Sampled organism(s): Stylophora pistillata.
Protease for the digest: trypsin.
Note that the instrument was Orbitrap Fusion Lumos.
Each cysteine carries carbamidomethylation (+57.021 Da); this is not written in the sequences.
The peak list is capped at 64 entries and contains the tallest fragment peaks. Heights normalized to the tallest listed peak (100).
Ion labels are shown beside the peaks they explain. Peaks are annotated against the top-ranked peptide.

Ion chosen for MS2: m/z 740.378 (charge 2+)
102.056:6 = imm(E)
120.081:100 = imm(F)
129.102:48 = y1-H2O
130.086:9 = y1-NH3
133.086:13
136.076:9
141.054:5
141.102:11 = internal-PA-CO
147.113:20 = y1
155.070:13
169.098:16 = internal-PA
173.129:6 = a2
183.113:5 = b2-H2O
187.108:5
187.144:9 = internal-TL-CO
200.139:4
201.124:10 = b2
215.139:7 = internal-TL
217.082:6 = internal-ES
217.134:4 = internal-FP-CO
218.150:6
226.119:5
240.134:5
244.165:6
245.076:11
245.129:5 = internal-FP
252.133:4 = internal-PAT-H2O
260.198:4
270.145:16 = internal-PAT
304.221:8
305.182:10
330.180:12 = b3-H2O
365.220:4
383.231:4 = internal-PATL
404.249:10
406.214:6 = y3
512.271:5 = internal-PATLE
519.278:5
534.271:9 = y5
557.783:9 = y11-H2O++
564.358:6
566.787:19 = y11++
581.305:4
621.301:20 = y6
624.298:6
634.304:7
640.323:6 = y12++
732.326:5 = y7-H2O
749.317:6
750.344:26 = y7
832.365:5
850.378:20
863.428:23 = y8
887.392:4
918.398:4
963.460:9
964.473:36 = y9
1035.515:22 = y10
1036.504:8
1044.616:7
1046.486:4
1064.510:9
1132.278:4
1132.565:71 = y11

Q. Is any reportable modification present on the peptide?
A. The answer is no.

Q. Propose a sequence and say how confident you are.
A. LSFPATLESGACVK
Reliability: confident, 99%
Close rivals: none

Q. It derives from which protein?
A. Uncharacterized protein (M1GFJ4), residues 89 to 102; it is shared, with other genes numbering 1.

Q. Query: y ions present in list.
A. y1, y3, y5, y6, y7, y8, y9, y10, y11 and y12.